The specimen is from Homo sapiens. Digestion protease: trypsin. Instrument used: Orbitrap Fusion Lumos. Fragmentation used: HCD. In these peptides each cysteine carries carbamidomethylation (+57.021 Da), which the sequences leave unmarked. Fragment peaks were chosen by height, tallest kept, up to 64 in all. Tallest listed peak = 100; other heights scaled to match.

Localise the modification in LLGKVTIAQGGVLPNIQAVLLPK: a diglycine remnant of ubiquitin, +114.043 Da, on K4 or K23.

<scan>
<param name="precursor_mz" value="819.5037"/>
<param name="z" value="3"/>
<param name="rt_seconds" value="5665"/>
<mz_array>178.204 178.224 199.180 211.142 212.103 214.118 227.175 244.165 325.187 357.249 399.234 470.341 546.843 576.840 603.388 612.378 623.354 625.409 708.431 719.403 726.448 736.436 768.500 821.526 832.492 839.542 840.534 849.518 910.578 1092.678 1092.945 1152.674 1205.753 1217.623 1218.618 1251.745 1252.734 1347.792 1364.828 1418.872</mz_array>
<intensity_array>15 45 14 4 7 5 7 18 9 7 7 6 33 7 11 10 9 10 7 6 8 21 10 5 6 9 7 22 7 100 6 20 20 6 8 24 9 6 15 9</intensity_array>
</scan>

LLGK[+114.0429]VTIAQGGVLPNIQAVLLPK, modified at K4. The site that agrees with y10++ at 546.843, y10 at 1092.678 and b12 at 1251.745 is K4 and not K23.

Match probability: 0.99
Peak annotations: 244.165 (y2 +PK); 357.249 (y3 +L); 470.341 (y4 +L); 768.500 (y7 +QAV); 1092.678 (y10 +PNI); 546.843 (y10++); 1205.753 (y11 +L); 603.388 (y11++); 1418.872 (y14 +GGV); 227.175 (b2 +LL); 625.409 (b5 +GK[+114.0429]V); 726.448 (b6 +T); 839.542 (b7 +I); 910.578 (b8 +A); 1152.674 (b11 +QGG); 576.840 (b11++); 1251.745 (b12 +V); 1364.828 (b13 +L); 708.431 (b6-H2O); 821.526 (b7-H2O); 1347.792 (b13-NH3); 199.180 (a2); 211.142 (internal LP); 212.103 (internal PN); 214.118 (internal GGV); 325.187 (internal LPN); 399.234 (internal GK[+114.0429]V); 623.354 (internal PNIQAV)